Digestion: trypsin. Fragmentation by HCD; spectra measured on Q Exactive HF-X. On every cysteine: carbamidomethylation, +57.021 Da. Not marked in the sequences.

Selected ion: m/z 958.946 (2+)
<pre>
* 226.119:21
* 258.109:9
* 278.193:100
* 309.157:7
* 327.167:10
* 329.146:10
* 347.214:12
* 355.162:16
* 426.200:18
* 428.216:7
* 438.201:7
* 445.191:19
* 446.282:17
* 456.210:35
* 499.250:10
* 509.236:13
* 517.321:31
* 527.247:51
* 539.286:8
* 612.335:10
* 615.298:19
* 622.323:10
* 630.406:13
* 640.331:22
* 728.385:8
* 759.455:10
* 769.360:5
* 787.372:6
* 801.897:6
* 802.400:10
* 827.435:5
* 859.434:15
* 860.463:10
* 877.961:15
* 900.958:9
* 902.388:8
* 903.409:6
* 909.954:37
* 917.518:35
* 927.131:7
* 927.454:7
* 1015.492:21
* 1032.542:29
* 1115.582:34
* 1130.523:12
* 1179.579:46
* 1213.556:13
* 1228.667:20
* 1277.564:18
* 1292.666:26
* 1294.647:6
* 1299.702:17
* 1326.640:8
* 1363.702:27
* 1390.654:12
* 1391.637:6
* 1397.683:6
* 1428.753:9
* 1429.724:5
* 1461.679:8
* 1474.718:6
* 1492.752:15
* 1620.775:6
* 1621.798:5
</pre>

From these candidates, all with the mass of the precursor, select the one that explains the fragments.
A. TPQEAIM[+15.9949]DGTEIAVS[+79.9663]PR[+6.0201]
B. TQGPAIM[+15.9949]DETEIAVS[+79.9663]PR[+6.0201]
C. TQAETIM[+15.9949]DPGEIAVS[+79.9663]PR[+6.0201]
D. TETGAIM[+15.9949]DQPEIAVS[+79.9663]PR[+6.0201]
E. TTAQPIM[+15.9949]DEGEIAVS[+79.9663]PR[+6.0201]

Result: A, TPQEAIM[+15.9949]DGTEIAVS[+79.9663]PR[+6.0201]. Looking at matched b and y ions, we get 14 for A, 4 for B, 4 for C, 4 for D and 6 for E.

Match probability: 99%
What each peak is: 226.119 int PQ | 258.109 int QE | 278.193 y2 | 309.157 b3-H2O | 327.167 b3 | 329.146 int QEA | 347.214 y3-H3PO4 | 355.162 int PQE | 426.200 int PQEA | 428.216 a4 | 438.201 b4-H2O | 445.191 y3 | 446.282 y4-H3PO4 | 456.210 b4 | 499.250 y9-H2O(2+) | 509.236 b5-H2O | 517.321 y5-H3PO4 | 527.247 b5 | 539.286 int PQEAI | 612.335 a6 | 615.298 y5 | 622.323 b6-H2O | 630.406 y6-H3PO4 | 640.331 b6 | 728.385 y6 | 769.360 b7-H2O | 787.372 b7 | 859.434 y16-H3PO4(2+) | 902.388 b8 | 909.954 precursor-H3PO4(2+) | 917.518 y9-H3PO4 | 1015.492 y9 | 1032.542 y10-H3PO4 | 1130.523 y10 | 1179.579 y11-H3PO4 | 1213.556 y11-CH4SO | 1277.564 y11 | 1292.666 y12-H3PO4 | 1326.640 y12-CH4SO | 1363.702 y13-H3PO4 | 1397.683 y13-CH4SO | 1461.679 y13 | 1492.752 y14-H3PO4